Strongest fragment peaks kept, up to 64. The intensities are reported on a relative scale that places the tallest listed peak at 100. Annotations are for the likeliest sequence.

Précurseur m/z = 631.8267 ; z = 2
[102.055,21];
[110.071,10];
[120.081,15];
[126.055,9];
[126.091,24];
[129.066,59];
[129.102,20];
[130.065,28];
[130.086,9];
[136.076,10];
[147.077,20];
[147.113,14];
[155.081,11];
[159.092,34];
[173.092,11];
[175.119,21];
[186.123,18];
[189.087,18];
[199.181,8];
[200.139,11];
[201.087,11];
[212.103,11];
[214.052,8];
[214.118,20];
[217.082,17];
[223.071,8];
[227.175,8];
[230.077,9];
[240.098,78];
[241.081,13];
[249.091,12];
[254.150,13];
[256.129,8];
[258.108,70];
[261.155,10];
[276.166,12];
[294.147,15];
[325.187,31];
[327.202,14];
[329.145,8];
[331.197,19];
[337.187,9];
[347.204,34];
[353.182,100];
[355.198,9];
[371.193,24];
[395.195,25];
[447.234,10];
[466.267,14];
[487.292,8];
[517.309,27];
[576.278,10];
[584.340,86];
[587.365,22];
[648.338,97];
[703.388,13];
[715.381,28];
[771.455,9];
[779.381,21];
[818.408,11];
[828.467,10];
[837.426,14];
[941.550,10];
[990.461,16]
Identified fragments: 102.055 -> a1, 129.102 -> y1-H2O, 130.086 -> y1-NH3, 147.113 -> y1, 240.098 -> b2-H2O, 241.081 -> b2-NH3, 254.150 -> int(PGV), 258.108 -> b2, 294.147 -> y2, 331.197 -> y3-CH4SO, 353.182 -> b3-H2O, 355.198 -> int(PGVT), 371.193 -> b3, 395.195 -> y3, 466.267 -> b4-H2O, 584.340 -> y6-CH4SO, 648.338 -> y6, 715.381 -> y7-CH4SO, 779.381 -> y7, 828.467 -> y8-CH4SO, 941.550 -> y9-CH4SO
Potential peptides: {"EQLLMPGVTM[Oxidation]K": 0.99}
Chemical formula: C54H95N13O17S2
Calculated monoisotopic mass: 1261.6410 Da
Mass error: -1.7 ppm
From protein: Larval serum protein 1 beta chain (Lsp1beta, P11996)
Protein positions: 509-519
Neutral mass: 1261.639 Da

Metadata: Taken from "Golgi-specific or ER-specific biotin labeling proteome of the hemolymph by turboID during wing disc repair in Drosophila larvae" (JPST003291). The sample derives from Drosophila melanogaster. Sample details: material: larval hemolymph; genotype: fat body Mgat2-V5-TurboID (Golgi-targeted); treatment: wing disc ablation. enzyme=trypsin. Recorded with HCD fragmentation (instrument: Q Exactive).